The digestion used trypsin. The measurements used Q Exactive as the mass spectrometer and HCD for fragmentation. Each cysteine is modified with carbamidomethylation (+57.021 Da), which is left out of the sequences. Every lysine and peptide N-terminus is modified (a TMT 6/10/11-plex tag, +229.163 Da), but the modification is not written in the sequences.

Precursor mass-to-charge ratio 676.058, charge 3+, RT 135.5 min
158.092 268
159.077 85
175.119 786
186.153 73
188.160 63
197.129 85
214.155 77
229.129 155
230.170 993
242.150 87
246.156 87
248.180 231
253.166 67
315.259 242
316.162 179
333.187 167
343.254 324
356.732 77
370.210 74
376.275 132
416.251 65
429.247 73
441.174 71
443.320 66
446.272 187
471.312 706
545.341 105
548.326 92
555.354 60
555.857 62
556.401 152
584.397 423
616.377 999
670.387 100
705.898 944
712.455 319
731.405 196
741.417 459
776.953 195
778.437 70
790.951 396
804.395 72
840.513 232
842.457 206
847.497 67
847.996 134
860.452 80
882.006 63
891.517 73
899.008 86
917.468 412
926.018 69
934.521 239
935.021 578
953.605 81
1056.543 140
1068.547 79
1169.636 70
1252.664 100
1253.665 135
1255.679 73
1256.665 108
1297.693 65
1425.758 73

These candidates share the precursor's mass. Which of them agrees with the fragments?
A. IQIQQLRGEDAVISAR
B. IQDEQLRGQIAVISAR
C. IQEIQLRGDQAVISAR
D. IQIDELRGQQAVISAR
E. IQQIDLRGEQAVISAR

Answer: A (IQIQQLRGEDAVISAR). Matched b and y ion counts: 22 for A, 16 for B, 14 for C, 15 for D and 15 for E.

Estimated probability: 0.99
Annotation: y1-17 (158.092) | internal SA (159.077) | y1 (175.119) | internal QI-28 (214.155) | y2-17 (229.129) | cleaved tag (230.170) | internal QI (242.150) | y2 (246.156) | a1 (315.259) | y3-17 (316.162) | y3 (333.187) | b1 (343.254) | internal QIQ (370.210) | y4-17 (429.247) | a2 (443.320) | y4 (446.272) | b2 (471.312) | y5 (545.341) | b7^2+ (555.354) | b7^2+ 13C (555.857) | a3 (556.401) | b3 (584.397) | y6 (616.377) | prec-17^3+ (670.387) | b10^2+ (705.898) | b4 (712.455) | y7 (731.405) | b11^2+ (741.417) | y14^2+ (778.437) | b12^2+ (790.951) | b5 (840.513) | y15^2+ (842.457) | b13^2+ (847.497) | b13^2+ 13C (847.996) | y8 (860.452) | b14-18^2+ (882.006) | y9 (917.468) | b6 (953.605) | y10-17 (1056.543) | y11-17 (1169.636) | y12-17 (1297.693)